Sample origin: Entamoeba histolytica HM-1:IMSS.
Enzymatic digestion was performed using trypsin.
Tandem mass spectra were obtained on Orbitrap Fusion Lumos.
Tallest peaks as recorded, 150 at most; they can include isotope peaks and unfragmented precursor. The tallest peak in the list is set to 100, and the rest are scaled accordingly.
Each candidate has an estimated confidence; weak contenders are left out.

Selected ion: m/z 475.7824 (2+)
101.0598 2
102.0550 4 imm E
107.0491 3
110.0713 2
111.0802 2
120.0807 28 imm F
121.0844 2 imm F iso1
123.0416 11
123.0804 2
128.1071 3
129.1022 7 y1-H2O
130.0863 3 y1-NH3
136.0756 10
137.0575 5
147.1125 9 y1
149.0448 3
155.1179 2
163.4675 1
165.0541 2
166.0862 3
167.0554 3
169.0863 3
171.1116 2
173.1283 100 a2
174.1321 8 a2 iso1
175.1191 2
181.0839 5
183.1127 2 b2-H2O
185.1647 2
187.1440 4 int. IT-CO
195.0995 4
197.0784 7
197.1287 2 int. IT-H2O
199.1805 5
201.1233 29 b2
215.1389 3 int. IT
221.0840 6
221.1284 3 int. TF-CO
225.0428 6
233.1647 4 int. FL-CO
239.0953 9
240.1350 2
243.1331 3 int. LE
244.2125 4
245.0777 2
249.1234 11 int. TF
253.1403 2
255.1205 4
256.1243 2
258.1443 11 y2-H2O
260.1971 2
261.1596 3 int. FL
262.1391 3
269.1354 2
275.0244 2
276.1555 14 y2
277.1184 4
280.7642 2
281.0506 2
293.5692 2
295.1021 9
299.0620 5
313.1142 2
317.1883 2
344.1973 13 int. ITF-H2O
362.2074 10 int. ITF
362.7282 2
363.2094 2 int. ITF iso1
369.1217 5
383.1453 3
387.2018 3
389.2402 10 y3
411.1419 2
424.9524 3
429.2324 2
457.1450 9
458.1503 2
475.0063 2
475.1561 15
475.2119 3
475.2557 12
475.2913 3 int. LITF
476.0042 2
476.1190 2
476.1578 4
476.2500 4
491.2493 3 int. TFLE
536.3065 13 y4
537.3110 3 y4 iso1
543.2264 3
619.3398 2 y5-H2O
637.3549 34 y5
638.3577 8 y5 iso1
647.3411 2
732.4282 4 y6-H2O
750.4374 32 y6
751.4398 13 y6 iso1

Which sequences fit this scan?
SLITFLEK (prob. 0.99)

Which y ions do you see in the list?
y1, y2, y3, y4, y5 and y6.

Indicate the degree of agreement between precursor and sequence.
Theoretical m/z = 475.7815, thus error = +1.9 ppm.

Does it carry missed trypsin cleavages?
It has none.

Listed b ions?
b2.